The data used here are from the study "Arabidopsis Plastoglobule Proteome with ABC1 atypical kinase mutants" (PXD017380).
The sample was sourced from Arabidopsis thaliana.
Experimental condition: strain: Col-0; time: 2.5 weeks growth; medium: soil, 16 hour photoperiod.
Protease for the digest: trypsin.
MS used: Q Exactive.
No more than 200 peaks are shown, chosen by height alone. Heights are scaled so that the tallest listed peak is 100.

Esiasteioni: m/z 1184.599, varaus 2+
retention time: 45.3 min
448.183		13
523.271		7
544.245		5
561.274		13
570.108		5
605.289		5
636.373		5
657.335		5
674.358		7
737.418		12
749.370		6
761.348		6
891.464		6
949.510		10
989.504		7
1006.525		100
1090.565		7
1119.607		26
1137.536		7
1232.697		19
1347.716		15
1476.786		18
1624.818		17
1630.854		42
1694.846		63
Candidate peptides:
1. NAFDLLAM[Oxidation]EDLIGPDTLNYVK, 99%
Formula: C106H166N24O35S | Calculated mass: 2367.1668 Da | Cleavages seen: 11 of 20
Peak labels: y5 636.373; y6 737.418; y8 949.510; y9 1006.525; y10 1119.607; y11 1232.697; y12 1347.716; y13 1476.786; y15 1694.846; b4 448.183; b5 561.274; b6 674.358; y9-NH3 989.504; b5-NH3 544.245; b6-NH3 657.335